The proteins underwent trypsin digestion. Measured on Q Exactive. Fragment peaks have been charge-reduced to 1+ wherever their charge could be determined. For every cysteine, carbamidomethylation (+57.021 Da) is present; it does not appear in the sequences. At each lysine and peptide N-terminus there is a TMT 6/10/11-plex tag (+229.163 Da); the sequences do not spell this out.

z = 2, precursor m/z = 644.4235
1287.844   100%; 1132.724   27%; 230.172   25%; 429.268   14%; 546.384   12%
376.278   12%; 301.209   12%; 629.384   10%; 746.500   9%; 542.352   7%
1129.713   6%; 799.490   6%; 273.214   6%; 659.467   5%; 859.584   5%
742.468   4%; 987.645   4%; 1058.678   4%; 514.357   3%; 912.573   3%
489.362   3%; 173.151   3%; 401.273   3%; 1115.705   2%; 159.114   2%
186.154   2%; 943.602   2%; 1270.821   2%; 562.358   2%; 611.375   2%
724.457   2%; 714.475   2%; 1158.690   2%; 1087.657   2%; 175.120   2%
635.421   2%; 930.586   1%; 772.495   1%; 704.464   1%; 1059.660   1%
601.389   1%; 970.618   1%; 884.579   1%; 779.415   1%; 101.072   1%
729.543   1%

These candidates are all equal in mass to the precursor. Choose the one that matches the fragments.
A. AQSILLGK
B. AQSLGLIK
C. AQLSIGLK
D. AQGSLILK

AQLSIGLK, option C. Match counts for b and y ions: 10 for A, 10 for B, 14 for C and 8 for D.

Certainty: very strong
Labelled peaks: 101.07 = imm. Q; 230.17 = tag ion; 273.21 = a(1); 301.21 = b(1); 376.28 = y(1); 401.27 = a(2); 429.27 = b(2); 489.36 = y(2); 514.36 = a(3); 542.35 = b(3); 546.38 = y(3); 601.39 = a(4); 611.38 = b(4)-H2O; 629.38 = b(4); 635.42 = prec-H2O^2; 659.47 = y(4); 714.48 = a(5); 724.46 = b(5)-H2O; 742.47 = b(5); 746.50 = y(5); 799.49 = b(6); 859.58 = y(6); 884.58 = a(7); 912.57 = b(7); 970.62 = y(7)-NH3; 987.65 = y(7); 1287.84 = prec